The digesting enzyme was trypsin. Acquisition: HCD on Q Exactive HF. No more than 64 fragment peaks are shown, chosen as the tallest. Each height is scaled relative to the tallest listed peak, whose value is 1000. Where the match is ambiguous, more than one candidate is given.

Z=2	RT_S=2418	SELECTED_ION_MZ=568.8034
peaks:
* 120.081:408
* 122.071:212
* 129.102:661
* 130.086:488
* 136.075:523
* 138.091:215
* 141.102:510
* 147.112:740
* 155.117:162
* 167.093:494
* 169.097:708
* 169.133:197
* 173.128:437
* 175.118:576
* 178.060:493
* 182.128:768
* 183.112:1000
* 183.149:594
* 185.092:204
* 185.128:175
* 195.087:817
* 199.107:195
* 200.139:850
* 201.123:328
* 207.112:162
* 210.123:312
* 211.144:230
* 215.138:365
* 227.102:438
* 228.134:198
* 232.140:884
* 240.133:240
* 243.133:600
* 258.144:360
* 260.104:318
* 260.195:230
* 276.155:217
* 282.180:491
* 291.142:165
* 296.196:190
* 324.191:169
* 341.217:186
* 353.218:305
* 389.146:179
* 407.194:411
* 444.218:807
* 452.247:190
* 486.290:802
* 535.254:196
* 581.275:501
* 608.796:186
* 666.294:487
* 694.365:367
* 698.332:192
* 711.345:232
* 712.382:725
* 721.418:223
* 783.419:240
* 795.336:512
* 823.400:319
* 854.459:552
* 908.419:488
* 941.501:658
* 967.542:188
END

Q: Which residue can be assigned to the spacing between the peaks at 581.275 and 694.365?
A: The spacing of 113.090 matches leucine or isoleucine (L/I), whose residue mass is 113.084.

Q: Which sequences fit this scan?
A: LSIELHPDGR
Probability correct: 99%

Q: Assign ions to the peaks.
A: {"173.13": "a2", "175.12": "y1", "183.11": "b2-H2O", "201.12": "b2", "232.14": "y2", "291.14": "y5++", "296.20": "b3-H2O", "444.22": "y4", "581.28": "y5", "694.37": "y6", "823.40": "y7"}
Likely interfering peptide: APIAAPEPELK/2 at m/z 568.32, with y1 147.11, b2 169.10, y2 260.20, b3 282.18, b4 353.22, y4 486.29, y6 712.38, y7 783.42, y8 854.46, y9 967.54